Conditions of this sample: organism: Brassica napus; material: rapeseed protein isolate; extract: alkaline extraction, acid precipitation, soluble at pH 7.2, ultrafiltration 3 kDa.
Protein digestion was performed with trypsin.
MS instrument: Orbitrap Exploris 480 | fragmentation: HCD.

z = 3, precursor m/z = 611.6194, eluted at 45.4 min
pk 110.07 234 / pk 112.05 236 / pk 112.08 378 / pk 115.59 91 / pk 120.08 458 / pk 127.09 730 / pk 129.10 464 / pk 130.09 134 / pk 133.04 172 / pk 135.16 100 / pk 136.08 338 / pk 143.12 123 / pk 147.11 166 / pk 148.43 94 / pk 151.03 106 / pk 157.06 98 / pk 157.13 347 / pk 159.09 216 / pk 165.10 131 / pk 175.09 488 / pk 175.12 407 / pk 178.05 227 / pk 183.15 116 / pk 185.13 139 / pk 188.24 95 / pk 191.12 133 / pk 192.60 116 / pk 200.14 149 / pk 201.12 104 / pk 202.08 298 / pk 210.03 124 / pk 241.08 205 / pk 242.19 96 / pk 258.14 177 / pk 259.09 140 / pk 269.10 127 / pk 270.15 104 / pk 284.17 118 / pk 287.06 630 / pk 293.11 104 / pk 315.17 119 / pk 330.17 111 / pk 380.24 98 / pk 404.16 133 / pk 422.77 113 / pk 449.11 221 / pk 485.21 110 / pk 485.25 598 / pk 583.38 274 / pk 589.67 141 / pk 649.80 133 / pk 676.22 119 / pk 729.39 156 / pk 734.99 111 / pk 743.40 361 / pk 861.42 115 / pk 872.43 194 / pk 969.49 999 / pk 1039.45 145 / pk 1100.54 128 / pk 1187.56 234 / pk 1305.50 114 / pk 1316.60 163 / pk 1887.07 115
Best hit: AMSNIESMPEGFNHLR
Estimated confidence: near certain, 99%
Runners-up: -
Modifications: none; Molecular formula: C77H121N23O25S2; Calculated mass: 1831.8345 Da; Precursor mass error: +1.0 ppm; Observed mass: 1831.836 Da; Residues the ladder does not order: A1-N4, G11-L15
Interpreted peaks: 175.12: y(1); 743.40: y(6); 872.43: y(7); 969.49: y(8); 485.25: y(8) 2+; 1100.54: y(9); 1187.56: y(10); 1316.60: y(11); 404.16: b(4); 649.80: y(11)-H2O 2+; 175.09: a(2); 315.17: int(SNI); 330.17: int(IES); 110.07: imm. H; 120.08: imm. F